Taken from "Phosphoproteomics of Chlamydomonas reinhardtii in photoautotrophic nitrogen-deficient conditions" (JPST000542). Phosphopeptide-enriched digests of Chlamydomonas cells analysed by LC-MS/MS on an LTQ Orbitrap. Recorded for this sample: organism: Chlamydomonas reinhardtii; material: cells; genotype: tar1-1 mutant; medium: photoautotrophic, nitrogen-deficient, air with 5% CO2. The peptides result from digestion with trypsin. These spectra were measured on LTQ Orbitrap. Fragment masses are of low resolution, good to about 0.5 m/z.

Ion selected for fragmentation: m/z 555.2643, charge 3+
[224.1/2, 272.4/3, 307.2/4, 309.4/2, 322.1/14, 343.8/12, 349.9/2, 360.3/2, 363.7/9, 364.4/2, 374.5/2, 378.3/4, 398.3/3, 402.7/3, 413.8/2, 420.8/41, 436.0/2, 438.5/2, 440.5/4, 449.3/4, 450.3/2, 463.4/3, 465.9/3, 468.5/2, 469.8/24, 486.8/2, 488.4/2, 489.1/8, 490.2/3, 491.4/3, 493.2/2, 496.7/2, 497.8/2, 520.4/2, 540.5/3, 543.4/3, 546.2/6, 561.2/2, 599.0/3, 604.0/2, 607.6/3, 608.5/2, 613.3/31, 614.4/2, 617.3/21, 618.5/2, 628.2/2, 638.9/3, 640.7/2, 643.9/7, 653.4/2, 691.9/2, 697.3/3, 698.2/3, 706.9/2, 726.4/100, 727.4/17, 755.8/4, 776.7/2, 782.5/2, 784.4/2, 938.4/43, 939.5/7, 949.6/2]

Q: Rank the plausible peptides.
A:
1. RGGGADVIPGS(ph)PAAGSSK (very high)

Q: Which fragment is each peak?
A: [(307.2, "b_7(2+)"), (343.8, "y_8-H3PO4(2+)"), (360.3, "y_4-H2O"), (363.7, "b_8(2+)"), (378.3, "y_4"), (420.8, "y_10-H3PO4(2+)"), (449.3, "y_5"), (469.8, "y_10(2+)"), (613.3, "b_7"), (614.4, "b_7 M+1"), (617.3, "y_7"), (618.5, "y_7 M+1"), (643.9, "b_14(2+)"), (697.3, "y_15(2+)"), (726.4, "b_8"), (727.4, "b_8 M+1"), (784.4, "y_8"), (938.4, "y_10"), (939.5, "y_10 M+1"), (949.6, "b_11-H3PO4")]

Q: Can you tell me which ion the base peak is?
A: m/z 726.4, ion b_8, the first 8 residues (RGGGADVI), charge 1+.

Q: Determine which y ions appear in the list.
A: y4, y5, y7, y8, y10 and y15.